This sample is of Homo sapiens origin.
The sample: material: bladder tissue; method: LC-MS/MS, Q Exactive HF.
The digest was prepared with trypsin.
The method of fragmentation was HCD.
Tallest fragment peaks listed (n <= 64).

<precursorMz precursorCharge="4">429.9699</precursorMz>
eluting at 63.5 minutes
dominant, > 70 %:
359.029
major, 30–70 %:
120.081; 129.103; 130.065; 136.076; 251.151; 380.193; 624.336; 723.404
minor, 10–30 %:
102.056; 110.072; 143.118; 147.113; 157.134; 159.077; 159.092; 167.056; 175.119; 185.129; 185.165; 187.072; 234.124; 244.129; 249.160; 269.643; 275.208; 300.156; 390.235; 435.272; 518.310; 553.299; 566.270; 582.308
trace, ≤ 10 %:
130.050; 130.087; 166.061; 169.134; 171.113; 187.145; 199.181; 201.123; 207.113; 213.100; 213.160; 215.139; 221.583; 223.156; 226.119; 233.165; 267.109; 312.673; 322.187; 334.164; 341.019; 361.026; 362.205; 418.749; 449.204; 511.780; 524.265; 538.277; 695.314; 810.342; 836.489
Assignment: LHEWEDALVAYDKK
Reliability: firm
PTMs: none | Calculated mass: 1715.8519 Da | Backbone bonds with an ion: 12 of 13 | Species: Homo sapiens | Neutral mass: 1715.850 Da | Order not fixed by the main ion series: L1-H2
Assigned peaks: y1 (147.113), y2 (275.208), y3 (390.235), y4 (553.299), y5 (624.336), y5^2 (312.673), y6 (723.404), y6^2 (362.205), y7 (836.489), y7^2 (418.749), y9^2 (511.780), b2 (251.151), b3 (380.193), b4 (566.270), b5 (695.314), b6 (810.342), y1-H2O (129.103), y1-NH3 (130.087), a2 (223.156), a4 (538.277), internal-DAL (300.156), internal-VAYD (449.204), imm(E) (102.056), imm(H) (110.072), imm(Y) (136.076), imm(W) (159.092)